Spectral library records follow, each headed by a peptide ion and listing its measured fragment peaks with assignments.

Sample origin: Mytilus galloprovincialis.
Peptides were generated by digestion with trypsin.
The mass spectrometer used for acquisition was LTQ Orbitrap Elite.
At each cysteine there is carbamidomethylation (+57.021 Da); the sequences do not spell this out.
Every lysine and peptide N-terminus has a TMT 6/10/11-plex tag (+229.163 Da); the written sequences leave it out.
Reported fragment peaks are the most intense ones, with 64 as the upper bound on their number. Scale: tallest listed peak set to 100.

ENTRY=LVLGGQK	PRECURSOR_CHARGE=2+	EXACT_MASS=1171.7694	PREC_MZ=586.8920
m/z | norm. int. | annotation
110.07 | 10 | 
136.08 | 3 | 
143.12 | 5 | 
173.15 | 2 | 
175.12 | 4 | 
176.16 | 3 | 
186.15 | 4 | 
188.16 | 8 | 
229.17 | 2 | 
230.17 | 88 | tag ion
239.15 | 3 | 
248.18 | 12 | 
251.25 | 80 | 
257.26 | 99 | 
259.27 | 100 | 
315.26 | 19 | a1
320.39 | 1 | 
343.25 | 49 | b1
349.31 | 4 | 
376.28 | 15 | y1
414.33 | 9 | a2
415.38 | 1 | 
427.49 | 2 | 
442.32 | 32 | b2
500.22 | 2 | 
504.34 | 5 | y2
527.41 | 2 | a3
531.29 | 2 | 
535.48 | 1 | 
555.41 | 17 | b3
561.35 | 9 | y3
574.33 | 3 | 
575.30 | 1 | 
591.35 | 2 | 
609.32 | 2 | 
612.43 | 9 | b4
617.37 | 2 | 
618.38 | 39 | y4
653.95 | 2 | 
669.45 | 5 | b5
673.41 | 3 | 
682.60 | 1 | 
686.47 | 2 | 
731.46 | 41 | y5
768.50 | 2 | 
775.55 | 2 | 
797.50 | 7 | b6
803.32 | 2 | 
815.52 | 5 | 
829.37 | 2 | 
830.53 | 27 | y6
871.55 | 2 | 
887.92 | 2 | 
895.92 | 2 | 
943.61 | 15 | 
998.62 | 4 | 
1014.66 | 13 | 
1015.65 | 83 | 
1016.56 | 2 | 
1017.66 | 23 | 
1053.50 | 2 | 
1140.05 | 2 | 
1146.23 | 2 | 
1152.65 | 2 | 
Confidence in the match: 0.99